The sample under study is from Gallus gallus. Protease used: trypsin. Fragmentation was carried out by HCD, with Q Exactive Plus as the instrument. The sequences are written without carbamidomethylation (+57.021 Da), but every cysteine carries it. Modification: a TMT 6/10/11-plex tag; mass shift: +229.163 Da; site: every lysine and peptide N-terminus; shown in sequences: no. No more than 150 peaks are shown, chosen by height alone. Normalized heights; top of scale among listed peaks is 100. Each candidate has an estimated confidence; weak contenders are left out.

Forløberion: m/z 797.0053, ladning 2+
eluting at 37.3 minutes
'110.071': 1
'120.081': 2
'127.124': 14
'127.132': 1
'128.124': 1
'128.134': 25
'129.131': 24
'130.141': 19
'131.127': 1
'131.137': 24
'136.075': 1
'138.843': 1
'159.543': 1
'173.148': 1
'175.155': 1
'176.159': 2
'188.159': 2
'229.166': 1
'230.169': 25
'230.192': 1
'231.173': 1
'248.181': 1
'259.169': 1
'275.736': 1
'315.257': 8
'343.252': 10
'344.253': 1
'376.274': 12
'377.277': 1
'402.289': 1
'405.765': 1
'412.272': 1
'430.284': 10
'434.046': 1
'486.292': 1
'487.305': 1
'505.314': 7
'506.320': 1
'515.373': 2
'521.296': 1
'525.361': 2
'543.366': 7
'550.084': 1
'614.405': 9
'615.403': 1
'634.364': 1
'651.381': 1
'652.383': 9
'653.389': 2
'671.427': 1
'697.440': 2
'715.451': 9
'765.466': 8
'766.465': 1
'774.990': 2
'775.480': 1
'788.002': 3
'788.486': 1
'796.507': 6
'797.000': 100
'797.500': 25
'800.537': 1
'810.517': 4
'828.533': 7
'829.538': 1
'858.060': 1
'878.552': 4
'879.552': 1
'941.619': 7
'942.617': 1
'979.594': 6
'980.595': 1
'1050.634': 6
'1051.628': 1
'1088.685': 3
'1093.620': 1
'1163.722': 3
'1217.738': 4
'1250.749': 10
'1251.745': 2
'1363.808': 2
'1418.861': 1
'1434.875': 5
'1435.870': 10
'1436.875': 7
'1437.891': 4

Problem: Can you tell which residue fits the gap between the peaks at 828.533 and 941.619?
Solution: Gap 113.086: leucine or isoleucine (L/I), residue mass 113.084.

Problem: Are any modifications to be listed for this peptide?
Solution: The answer is no.

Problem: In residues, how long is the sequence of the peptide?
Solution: It contains 10 residues.

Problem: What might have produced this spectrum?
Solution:
1) ISLATLLFEK | secure

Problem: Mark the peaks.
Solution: imm F 120.081 | tag reporter 127.124 | tag reporter 127.132 | tag reporter 128.124 | tag reporter 128.134 | tag reporter 129.131 | tag reporter 130.141 | tag reporter 131.137 | intact tag 230.169 | intact tag M+1 231.173 | a1 315.257 | b1 343.252 | b1 M+1 344.253 | y1 376.274 | y1 M+1 377.277 | a2 402.289 | b2-H2O 412.272 | b2 430.284 | y2-H2O 487.305 | y2 505.314 | y2 M+1 506.320 | a3 515.373 | b3-H2O 525.361 | b3 543.366 | b4 614.405 | b4 M+1 615.403 | y3 652.383 | y3 M+1 653.389 | b5-H2O 697.440 | b5 715.451 | y4 765.466 | y4 M+1 766.465 | precursor-H2O²⁺ 788.002 | precursor-NH3²⁺ 788.486 | precursor²⁺ 797.000 | precursor²⁺ M+1 797.500 | a6 800.537 | b6-H2O 810.517 | b6 828.533 | b6 M+1 829.538 | y5 878.552 | y5 M+1 879.552 | b7 941.619 | b7 M+1 942.617 | y6 979.594 | y6 M+1 980.595 | y7 1050.634 | b8 1088.685 | y8 1163.722 | b9 1217.738 | y9 1250.749 | y9 M+1 1251.745

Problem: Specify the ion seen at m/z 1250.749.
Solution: m/z 1250.749 is labelled y9, which refers to the last 9 residues (SLATLLFEK), charge 1+.

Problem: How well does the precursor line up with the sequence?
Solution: The m/z should be 797.0050 in theory, so the error is +0.4 ppm.

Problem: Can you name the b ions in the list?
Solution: b1, b2, b3, b4, b5, b6, b7, b8 and b9.